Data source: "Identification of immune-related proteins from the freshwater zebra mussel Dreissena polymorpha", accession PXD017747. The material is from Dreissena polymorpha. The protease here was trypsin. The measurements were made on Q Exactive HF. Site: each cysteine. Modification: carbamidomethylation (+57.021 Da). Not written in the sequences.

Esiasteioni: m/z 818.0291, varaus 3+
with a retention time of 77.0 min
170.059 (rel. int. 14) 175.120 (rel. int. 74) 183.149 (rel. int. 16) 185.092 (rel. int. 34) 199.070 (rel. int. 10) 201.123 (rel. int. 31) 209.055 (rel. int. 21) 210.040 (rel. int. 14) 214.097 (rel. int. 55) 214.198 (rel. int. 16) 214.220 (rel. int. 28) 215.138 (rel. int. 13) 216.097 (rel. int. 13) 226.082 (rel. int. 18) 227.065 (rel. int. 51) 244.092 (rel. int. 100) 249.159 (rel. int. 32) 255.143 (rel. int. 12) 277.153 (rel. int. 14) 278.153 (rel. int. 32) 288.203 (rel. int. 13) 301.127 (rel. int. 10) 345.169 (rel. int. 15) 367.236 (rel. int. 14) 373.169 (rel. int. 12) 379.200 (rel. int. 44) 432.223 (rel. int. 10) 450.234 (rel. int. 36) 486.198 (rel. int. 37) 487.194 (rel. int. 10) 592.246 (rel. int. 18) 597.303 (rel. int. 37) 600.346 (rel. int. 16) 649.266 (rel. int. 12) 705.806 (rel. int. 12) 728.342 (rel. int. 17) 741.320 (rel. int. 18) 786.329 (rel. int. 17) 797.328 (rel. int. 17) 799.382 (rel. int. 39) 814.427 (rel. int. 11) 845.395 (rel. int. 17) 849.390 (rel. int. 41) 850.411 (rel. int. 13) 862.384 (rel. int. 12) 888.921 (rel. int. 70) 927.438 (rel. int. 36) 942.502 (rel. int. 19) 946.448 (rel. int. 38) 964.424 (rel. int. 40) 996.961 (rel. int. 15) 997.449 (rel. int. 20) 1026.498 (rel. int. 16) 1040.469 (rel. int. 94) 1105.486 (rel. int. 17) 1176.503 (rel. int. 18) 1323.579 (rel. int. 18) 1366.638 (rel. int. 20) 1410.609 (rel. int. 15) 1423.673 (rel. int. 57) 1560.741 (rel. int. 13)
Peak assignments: y1 = 175.120 | y2 = 288.203 | y7 = 849.390 | y8 = 964.424 | y10 = 1176.503 | y11 = 1323.579 | y14²⁺ = 845.395 | y15²⁺ = 888.921 | y16²⁺ = 946.448 | y17²⁺ = 996.961 | y18²⁺ = 1040.469 | b2 = 373.169 | a2 = 345.169
Best hit: WWSTDSPLRFPDDCNSEALR 90%
PTMs: only the fixed ones
Chemical formula: C107H154N30O35S
Calculated monoisotopic mass: 2451.0914 Da
Share of listed intensity explained: 29%
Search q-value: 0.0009
Termini: one end was not made by the enzyme
Residues whose order the peaks leave open: P7-R9, P11-D12, C14-A18